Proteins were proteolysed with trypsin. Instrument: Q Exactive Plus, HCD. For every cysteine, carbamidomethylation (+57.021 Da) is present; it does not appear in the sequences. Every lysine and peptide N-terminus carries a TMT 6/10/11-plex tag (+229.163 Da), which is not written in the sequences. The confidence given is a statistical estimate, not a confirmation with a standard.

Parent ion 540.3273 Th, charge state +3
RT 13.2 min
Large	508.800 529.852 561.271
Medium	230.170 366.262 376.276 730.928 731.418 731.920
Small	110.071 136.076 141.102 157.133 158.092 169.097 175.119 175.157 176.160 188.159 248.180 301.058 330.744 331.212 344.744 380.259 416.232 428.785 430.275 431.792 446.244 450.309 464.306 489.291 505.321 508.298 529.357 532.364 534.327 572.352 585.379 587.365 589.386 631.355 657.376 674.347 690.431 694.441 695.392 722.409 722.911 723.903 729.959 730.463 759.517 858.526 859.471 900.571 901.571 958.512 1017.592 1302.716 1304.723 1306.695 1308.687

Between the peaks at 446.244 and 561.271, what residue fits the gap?
That is a gap of 115.027, so it matches aspartate (D) (residue mass 115.027).

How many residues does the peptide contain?
A total of 8 residues.

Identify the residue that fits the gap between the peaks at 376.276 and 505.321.
It works out to 129.045, which fits glutamate (E) (residue mass 129.043).

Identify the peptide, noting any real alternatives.
TDDPVKEK
Match confidence: secure

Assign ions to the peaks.
529.852 [y(5)++] | 561.271 [b(3)] | 230.170 [tag ion] | 376.276 [y(1)] | 446.244 [b(2)] | 587.365 [y(6)++] | 505.321 [y(2)] | 431.792 [y(3)++] | 534.327 [precursor-H2O+++]